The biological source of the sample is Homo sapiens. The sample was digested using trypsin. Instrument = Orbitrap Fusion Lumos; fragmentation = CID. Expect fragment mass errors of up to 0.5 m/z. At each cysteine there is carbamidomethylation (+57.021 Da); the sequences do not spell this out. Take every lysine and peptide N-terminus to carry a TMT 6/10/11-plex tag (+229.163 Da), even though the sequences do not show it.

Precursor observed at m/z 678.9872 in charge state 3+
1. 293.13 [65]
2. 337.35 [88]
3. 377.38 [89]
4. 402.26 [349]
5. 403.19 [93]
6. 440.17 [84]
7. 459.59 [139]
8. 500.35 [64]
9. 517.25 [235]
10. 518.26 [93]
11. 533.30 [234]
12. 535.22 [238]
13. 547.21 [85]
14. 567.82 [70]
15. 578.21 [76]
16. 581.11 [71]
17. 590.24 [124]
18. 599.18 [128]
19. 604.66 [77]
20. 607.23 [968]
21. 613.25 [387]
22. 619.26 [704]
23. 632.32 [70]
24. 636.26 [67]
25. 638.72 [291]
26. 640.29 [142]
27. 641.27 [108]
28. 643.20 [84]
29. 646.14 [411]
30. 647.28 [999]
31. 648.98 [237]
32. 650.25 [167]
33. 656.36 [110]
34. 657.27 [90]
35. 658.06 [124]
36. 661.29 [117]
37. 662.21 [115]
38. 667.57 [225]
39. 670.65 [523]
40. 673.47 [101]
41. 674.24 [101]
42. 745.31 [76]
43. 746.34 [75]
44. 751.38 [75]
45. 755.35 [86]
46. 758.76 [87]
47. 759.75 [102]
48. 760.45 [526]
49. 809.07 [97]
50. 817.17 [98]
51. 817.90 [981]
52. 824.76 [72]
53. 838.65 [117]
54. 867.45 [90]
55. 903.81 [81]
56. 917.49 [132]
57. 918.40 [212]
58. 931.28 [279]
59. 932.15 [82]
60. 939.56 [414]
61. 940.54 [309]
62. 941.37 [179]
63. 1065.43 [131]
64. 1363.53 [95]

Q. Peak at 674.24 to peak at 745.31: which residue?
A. The two peaks differ by 71.07; this matches alanine (A), residue mass 71.04.

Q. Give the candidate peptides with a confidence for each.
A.
- GDDRPFVCNAPGCGQR, probability 0.98

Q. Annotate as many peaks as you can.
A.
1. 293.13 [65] none
2. 337.35 [88] b4++
3. 377.38 [89] none
4. 402.26 [349] b2
5. 403.19 [93] b2 13C
6. 440.17 [84] none
7. 459.59 [139] b6++
8. 500.35 [64] none
9. 517.25 [235] b3
10. 518.26 [93] b3 13C
11. 533.30 [234] none
12. 535.22 [238] none
13. 547.21 [85] none
14. 567.82 [70] none
15. 578.21 [76] none
16. 581.11 [71] none
17. 590.24 [124] none
18. 599.18 [128] none
19. 604.66 [77] none
20. 607.23 [968] none
21. 613.25 [387] none
22. 619.26 [704] none
23. 632.32 [70] none
24. 636.26 [67] none
25. 638.72 [291] none
26. 640.29 [142] none
27. 641.27 [108] none
28. 643.20 [84] none
29. 646.14 [411] b9++
30. 647.28 [999] none
31. 648.98 [237] none
32. 650.25 [167] none
33. 656.36 [110] y6-H2O or b4-NH3
34. 657.27 [90] none
35. 658.06 [124] none
36. 661.29 [117] none
37. 662.21 [115] none
38. 667.57 [225] none
39. 670.65 [523] none
40. 673.47 [101] none
41. 674.24 [101] y6
42. 745.31 [76] y7
43. 746.34 [75] none
44. 751.38 [75] none
45. 755.35 [86] none
46. 758.76 [87] b12++
47. 759.75 [102] y13++
48. 760.45 [526] none
49. 809.07 [97] none
50. 817.17 [98] none
51. 817.90 [981] none
52. 824.76 [72] none
53. 838.65 [117] b13++
54. 867.45 [90] none
55. 903.81 [81] none
56. 917.49 [132] b6
57. 918.40 [212] none
58. 931.28 [279] b15++
59. 932.15 [82] none
60. 939.56 [414] none
61. 940.54 [309] none
62. 941.37 [179] none
63. 1065.43 [131] none
64. 1363.53 [95] none

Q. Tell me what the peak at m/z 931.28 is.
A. mz=931.28; ion=b15++; description=the first 15 residues (GDDRPFVCNAPGCGQ), charge 2+

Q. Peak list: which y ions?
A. y6, y7 and y13.